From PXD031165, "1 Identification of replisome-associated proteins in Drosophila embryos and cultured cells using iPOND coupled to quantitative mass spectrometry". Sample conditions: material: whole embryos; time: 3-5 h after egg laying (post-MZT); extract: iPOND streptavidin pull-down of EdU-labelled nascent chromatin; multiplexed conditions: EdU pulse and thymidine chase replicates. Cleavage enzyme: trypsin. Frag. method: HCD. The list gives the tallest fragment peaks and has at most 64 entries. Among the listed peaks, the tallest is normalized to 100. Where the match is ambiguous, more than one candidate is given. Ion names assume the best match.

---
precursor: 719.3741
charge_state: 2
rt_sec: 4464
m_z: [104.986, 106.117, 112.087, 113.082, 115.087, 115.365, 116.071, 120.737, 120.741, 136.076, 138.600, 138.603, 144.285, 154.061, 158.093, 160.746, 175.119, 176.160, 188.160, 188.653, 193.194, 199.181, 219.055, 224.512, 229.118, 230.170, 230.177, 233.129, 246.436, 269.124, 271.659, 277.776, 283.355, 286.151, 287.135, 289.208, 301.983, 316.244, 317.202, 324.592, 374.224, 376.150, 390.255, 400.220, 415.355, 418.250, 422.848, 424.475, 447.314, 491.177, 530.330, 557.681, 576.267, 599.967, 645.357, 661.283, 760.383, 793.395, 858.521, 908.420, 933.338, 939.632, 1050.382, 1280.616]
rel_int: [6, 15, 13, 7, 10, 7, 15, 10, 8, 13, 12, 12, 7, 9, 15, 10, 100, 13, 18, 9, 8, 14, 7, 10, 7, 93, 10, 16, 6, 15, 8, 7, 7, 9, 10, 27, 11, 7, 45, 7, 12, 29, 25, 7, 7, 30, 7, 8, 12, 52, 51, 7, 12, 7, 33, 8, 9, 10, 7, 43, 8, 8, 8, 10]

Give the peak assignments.
y1+ +R	175.119
y4+ +LLE	530.330
y5+ +D	645.357
y6+ +D	760.383
b1+ +(tmt)-S	317.202
b2+ +T	418.250
b5+ +PYD	793.395
b6+ +D	908.420
y1-NH3+	158.093
y2-H2O+	286.151
y2-NH3+	287.135
y3-NH3+	400.220
a1+	289.208
a2+	390.255
internal-DL	229.118
internal-PYD	376.150
internal-PYDD	491.177
imm. R-NH3	112.087
imm. Y	136.076
intact tag	230.170

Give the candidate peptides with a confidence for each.
(tmt)-STPYDDLLER - 99%

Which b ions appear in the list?
b1, b2, b5 and b6.

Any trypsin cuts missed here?
None present.